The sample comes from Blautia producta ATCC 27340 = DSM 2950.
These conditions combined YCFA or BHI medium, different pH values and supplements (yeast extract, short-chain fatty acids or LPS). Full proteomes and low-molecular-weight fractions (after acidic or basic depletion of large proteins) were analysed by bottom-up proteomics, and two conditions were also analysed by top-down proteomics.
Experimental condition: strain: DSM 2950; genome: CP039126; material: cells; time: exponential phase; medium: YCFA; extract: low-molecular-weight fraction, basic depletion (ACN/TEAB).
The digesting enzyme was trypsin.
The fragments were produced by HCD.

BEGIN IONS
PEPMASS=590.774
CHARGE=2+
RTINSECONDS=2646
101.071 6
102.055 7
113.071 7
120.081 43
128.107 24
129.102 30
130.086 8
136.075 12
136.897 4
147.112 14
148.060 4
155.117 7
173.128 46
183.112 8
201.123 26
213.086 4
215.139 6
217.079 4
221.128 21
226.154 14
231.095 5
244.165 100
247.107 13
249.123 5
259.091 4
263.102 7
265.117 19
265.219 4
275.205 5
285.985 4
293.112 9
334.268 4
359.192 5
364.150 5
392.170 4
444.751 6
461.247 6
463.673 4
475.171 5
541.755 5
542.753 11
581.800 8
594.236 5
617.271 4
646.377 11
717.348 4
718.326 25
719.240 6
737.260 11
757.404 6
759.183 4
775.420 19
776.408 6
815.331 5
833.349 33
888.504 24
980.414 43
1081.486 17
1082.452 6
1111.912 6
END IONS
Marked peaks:
y(1) 147.112
y(2) 244.165
y(3) 359.192
y(5) 617.271
y(6) 718.326
y(7) 833.349
y(8) 980.414
b(2) 201.123
y(1)-H2O 129.102
y(1)-NH3 130.086
y(2)-H2O 226.154
y(7)-H2O 815.331
b(2)-H2O 183.112
a(2) 173.128
int DP 213.086
int DT 217.079
int TF-CO 221.128
int TE 231.095
int TF 249.123
int EQ[+0.9840] 259.091
int FD 263.102
int TFD 364.150
immonium E 102.055
immonium F 120.081
Candidate: VTFDTEQ[+0.9840]DPK
Assignment confidence: 95%
Theoretical neutral mass: 1179.5295 Da
Explained intensity: 61%
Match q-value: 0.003
Source protein: Cold-shock protein (GXM18_06045, A0ABX6J4Q4)
Protein positions: 48-57
Species: Blautia producta
Observed mass: 1179.533 Da
Order not shown by the fragments: V1-T2, E6-Q7